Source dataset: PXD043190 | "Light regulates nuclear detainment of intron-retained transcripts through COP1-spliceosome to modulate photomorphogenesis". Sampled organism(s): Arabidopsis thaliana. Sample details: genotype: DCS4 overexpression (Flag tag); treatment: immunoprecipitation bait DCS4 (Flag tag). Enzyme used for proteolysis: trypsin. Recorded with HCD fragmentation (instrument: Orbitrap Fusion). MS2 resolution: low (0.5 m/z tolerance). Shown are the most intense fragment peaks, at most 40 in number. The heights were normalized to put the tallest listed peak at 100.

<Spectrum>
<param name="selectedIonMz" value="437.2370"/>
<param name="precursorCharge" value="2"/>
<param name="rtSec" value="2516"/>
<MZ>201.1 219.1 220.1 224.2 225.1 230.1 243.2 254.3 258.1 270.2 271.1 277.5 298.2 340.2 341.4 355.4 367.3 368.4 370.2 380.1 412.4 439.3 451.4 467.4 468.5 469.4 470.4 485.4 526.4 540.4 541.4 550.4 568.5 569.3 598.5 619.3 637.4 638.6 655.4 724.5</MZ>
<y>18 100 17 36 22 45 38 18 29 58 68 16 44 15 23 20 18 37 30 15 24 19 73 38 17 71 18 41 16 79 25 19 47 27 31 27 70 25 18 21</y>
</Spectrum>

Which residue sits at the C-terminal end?
L/I, leucine or isoleucine.

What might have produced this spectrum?
TPVGGGVSSL
Reliability: 0.99

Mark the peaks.
y2 at 219.1, b3 at 298.2, b4 at 355.4, b5 at 412.4, b6 at 469.4, b7 at 568.5, b8 at 655.4, b7-H2O at 550.4, b8-H2O at 637.4, b9-H2O at 724.5, a3 at 270.2, b6 M+1 at 470.4, b8-H2O M+1 at 638.6